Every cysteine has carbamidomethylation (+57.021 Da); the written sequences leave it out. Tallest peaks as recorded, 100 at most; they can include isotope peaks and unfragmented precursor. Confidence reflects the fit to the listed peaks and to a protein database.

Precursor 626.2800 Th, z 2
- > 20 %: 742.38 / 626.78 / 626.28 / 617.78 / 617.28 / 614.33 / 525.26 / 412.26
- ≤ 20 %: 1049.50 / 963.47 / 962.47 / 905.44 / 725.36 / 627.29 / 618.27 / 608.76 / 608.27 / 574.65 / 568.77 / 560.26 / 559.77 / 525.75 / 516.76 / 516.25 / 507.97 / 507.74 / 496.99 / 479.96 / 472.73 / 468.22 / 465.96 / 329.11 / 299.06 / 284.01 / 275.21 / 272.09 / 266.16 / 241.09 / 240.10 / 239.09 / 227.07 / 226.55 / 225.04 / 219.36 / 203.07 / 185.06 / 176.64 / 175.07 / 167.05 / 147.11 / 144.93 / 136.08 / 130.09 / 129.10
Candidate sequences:
#1 DSSGYQSDHKK: firm
Molecular formula: C51H78N16O21
Share of listed intensity explained: 82%
Bonds covered: 9 of 10
Neutral mass: 1250.545 Da
Matched peaks: y(1)-18 (129.10), y(1)-17 (130.09), imm. Y (136.08), y(1) (147.11), a(2) (175.07), b(2)-18 (185.06), b(2) (203.07), internal HK (266.16), b(3)-18 (272.09), y(2) (275.21), b(4)-18 (329.11), y(3) (412.26), internal SDHK (468.22), y(8)-18^2 (472.73), y(9)-18^2 (516.25), y(9)^2 (525.26), y(9)^2 iso1 (525.75), y(10)-18^2 (559.77), y(10)-17^2 (560.26), y(10)^2 (568.77), y(5) (614.33), parent-18^2 (617.28), parent-18^2 iso1 (617.78), parent-18^2 iso2 (618.27), parent^2 (626.28), parent^2 iso1 (626.78), parent^2 iso2 (627.29), y(6)-17 (725.36), y(6) (742.38), y(7) (905.44), y(8) (962.47), y(8) iso1 (963.47), y(9) (1049.50)

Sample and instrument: Taxonomy: Homo sapiens. Peptide fragmentation: HCD.